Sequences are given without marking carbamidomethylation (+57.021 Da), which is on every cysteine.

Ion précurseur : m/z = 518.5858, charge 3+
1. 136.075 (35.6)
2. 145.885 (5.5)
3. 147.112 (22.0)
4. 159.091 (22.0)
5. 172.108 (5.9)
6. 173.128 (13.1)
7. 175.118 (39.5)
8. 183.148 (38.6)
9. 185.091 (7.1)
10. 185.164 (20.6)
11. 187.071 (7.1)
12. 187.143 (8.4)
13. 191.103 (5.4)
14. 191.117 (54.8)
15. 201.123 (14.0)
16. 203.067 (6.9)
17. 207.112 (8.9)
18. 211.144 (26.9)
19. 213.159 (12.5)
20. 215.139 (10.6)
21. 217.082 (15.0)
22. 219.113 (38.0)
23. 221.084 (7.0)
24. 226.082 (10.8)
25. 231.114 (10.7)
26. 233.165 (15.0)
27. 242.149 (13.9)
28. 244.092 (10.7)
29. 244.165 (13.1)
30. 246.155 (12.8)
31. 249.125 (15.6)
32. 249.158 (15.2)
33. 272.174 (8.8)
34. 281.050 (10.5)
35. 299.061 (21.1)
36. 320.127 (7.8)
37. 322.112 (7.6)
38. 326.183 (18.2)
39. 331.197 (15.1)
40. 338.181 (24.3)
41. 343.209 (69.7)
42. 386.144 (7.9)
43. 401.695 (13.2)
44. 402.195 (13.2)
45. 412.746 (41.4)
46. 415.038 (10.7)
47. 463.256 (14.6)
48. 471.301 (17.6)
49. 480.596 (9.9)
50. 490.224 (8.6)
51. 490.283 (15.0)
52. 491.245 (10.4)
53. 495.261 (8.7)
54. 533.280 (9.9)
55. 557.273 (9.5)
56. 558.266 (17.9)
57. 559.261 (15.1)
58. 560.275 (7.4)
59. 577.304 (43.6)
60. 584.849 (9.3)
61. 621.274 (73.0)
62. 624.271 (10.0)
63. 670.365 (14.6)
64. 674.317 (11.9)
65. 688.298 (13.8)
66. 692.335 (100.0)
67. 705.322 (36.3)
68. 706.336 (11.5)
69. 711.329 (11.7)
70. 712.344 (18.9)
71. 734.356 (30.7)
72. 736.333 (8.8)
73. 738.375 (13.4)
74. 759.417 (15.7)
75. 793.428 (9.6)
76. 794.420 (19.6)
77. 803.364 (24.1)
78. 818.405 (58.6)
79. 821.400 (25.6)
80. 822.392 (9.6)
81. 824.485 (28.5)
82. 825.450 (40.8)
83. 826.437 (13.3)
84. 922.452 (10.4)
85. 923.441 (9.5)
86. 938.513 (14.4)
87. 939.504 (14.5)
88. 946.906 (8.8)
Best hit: KM[Oxidation]VDMLQDSFPAR
Conf.: medium, 65%
Alternatives: KMVDM[Oxidation]LQDSFPAR - very low, 30%
Protein's organism: Homo sapiens; Observed mass: 1552.736 Da
Peaks accounted for for the leading candidate: 175.118 -> y1 +R; 246.155 -> y2 +A; 343.209 -> y3 +P; 172.108 -> y3++; 577.304 -> y5 +SF; 692.335 -> y6 +D; 621.274 -> b5; 734.356 -> b6 +L; 326.183 -> y3-NH3; 560.275 -> y5-NH3; 674.317 -> y6-H2O; 803.364 -> y7-NH3; 401.695 -> y7-H2O++; 557.273 -> b5-CH4SO; 402.195 -> y7-H2O++ isotope

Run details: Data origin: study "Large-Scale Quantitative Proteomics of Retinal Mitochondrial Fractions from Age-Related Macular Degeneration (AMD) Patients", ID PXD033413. Source organism: Homo sapiens. Digestion of the proteins employed trypsin. The spectra were recorded on Orbitrap Fusion Lumos.